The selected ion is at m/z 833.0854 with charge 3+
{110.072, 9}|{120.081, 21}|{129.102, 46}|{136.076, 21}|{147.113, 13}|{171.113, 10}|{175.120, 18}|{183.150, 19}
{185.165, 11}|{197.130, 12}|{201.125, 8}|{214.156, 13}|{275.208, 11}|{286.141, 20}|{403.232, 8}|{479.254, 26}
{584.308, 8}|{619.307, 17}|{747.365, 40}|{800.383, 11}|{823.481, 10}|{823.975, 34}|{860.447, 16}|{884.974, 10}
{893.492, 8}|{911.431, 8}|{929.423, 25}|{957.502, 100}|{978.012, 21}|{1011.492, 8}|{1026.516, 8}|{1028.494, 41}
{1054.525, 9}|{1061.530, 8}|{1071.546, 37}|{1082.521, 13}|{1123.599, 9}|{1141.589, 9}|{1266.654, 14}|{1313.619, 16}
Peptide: [Acetyl]-KANDITDEVLDGLNPIQTDVER, less likely
Precursor neutral mass: 2496.234 Da
Assigned peaks: y(1) = 175.120 | y(3) = 403.232 | y(5) = 619.307 | y(6) = 747.365 | y(7) = 860.447 | y(8) = 957.502 | y(8) 2+ = 479.254 | y(9) = 1071.546 | b(1) = 171.113 | b(5) = 584.308 | b(7) = 800.383 | b(8) = 929.423 | b(9) = 1028.494 | b(12) = 1313.619 | y(9)-NH3 = 1054.525 | a(2) = 214.156 | int. LDG = 286.141

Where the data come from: The specimen is from Homo sapiens. Recorded for this sample: material: integrin adhesion complexes from keratinocytes; time: 72 h culture; extract: DTBP-crosslinked integrin adhesion complex isolation, in-gel trypsin digestion. Cleavage enzyme: trypsin. For these measurements the instrument was Q Exactive HF.